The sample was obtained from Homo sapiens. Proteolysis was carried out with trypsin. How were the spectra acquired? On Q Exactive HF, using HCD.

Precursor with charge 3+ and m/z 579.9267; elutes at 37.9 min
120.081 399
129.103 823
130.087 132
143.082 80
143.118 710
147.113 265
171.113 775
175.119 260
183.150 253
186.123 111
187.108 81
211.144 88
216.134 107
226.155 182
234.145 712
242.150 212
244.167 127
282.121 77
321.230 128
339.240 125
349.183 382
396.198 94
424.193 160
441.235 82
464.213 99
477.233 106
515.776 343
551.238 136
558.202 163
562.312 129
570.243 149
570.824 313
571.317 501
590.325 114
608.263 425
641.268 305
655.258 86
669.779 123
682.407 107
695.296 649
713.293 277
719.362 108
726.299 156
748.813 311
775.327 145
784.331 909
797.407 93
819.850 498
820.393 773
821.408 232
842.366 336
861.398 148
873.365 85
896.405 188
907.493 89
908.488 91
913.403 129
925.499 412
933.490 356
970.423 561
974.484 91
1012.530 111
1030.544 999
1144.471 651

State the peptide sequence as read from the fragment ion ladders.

The precursor ion at m/z 579.9267 carries charge 3+, so its neutral mass is 1736.758 Da.

With water plus a proton (19.018) as the starting point, the y ladder from the C-terminus reads:
y1 175.119: +156.101 = R
y3 349.183: +174.064 = tentatively S + S
y4 464.213: +115.030 = D
y5 551.238: +87.025 = S
y6 608.263: +57.025 = G
y7 695.296: +87.033 = S
y8 842.366: +147.070 = F
y9 913.403: +71.037 = A
y10 970.423: +57.020 = G
y? 1144.471: +174.048 = tentatively S + S
Gap from the last y ion to MH+: 593.29 = a gap (residues unknown)

b series, reading in from the N-terminus, initial value a proton (1.007):
b2 171.113: +170.106 = maybe A + V, or G + L/I; order not shown
b3 242.150: +71.037 = A
b? 896.405: +654.255 = a gap (residues unknown)

b 242.150 plus y 1144.471 differs from the neutral mass plus two protons by 352.15 = a gap (residues unknown)

Partial sequence: [gap 170.106]A[gap 352.15][gap 174.048]GAFSGSD[gap 174.064]R.

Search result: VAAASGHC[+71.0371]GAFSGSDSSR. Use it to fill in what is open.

170.106 = VA (calculated 170.106)
352.15 = ASGH (calculated 352.150)
174.048 = C[+71.0371] (calculated 174.046)
174.064 = SS (calculated 174.064)
Its calculated mass is 1736.754 Da, and the precursor gives 1736.758.

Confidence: fairly high, 90%
Fragment matches:
120.081 → Imm-F
143.082 → int(AA)
143.118 → a2
171.113 → b2
175.119 → y1
242.150 → b3
282.121 → int(SGH)
349.183 → y3
464.213 → y4
551.238 → y5
608.263 → y6
641.268 → y12++
669.779 → y13++
695.296 → y7
713.293 → y14++
748.813 → y15++
775.327 → y16-H2O++
784.331 → y16++
819.850 → y17++
842.366 → y8
896.405 → b10
913.403 → y9
970.423 → y10
1144.471 → y11